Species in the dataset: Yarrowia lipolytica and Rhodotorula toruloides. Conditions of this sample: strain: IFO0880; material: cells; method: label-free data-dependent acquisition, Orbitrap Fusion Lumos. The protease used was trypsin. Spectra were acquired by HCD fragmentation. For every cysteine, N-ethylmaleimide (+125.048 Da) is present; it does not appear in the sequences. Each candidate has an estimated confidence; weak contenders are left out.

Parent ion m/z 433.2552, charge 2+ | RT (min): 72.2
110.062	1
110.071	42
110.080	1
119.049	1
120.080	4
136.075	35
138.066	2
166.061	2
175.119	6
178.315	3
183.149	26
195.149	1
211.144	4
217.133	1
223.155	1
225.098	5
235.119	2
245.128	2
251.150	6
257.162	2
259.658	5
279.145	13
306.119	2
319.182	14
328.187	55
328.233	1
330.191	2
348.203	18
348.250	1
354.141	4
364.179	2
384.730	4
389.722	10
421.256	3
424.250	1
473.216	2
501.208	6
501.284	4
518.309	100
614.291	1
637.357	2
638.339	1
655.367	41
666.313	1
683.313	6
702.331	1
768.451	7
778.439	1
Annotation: y4+ (518.309), y5++ (328.187), immonium H (110.071), y5+ (655.367), a2+ (183.149), b3+ (348.203), y6+ (768.451), y1+ (175.119), internal IH (251.150), y4++ (259.658), b2+ (211.144), y4-NH3+ (501.284), immonium F (120.080), y6++ (384.730), y3+ (421.256), internal HP (235.119), internal PF (245.128), y2-NH3+ (257.162), b3-H2O+ (330.191), internal IH-CO (223.155), y5-NH3+ (638.339), internal PF-CO (217.133), parent-H2O++ (424.250)
Candidates, best first:
1) PIHPFVR, 98%
Modified residues: none | Formula: C42H64N12O8 | Matched intensity: 74% | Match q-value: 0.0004 | Observed mass: 864.496 Da | Peptide ends: one end was not made by the enzyme | Residues the ladder does not order: F5-V6